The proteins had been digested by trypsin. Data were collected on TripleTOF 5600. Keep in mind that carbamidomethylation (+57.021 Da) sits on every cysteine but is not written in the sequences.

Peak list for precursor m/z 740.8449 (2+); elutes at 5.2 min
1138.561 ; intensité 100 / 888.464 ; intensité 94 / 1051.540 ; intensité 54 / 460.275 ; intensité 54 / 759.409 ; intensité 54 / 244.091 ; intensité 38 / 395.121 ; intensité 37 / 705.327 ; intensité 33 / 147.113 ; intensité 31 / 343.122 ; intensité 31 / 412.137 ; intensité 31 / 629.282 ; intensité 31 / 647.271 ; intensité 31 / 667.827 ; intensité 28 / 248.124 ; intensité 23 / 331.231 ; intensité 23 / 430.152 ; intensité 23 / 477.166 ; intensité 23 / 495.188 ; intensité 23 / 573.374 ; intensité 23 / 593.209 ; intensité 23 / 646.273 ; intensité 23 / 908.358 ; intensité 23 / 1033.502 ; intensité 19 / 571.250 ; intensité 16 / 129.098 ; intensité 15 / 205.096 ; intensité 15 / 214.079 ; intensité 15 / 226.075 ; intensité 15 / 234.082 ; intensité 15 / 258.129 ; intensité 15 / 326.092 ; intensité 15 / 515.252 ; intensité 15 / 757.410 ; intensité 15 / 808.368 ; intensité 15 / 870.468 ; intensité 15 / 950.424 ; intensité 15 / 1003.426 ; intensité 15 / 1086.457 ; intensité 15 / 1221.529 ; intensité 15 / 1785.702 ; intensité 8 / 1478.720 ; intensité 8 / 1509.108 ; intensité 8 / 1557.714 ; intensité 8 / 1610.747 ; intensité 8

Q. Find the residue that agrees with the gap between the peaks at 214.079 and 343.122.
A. The observed gap, 129.043, agrees with the residue mass of glutamate (E), 129.043.

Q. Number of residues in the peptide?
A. Its length is 13 residues.

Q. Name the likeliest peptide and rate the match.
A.
1. [Acetyl]-GNESYEDAIEALK, 0.99

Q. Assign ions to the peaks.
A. y1 at 147.113, y3 at 331.231, y4 at 460.275, y7 at 759.409, y8 at 888.464, y9 at 1051.540, y10 at 1138.561, b2 at 214.079, b3 at 343.122, b4 at 430.152, b5 at 593.209, y8-H2O at 870.468, y9-H2O at 1033.502, b3-NH3 at 326.092, b4-H2O at 412.137, int. NE at 244.091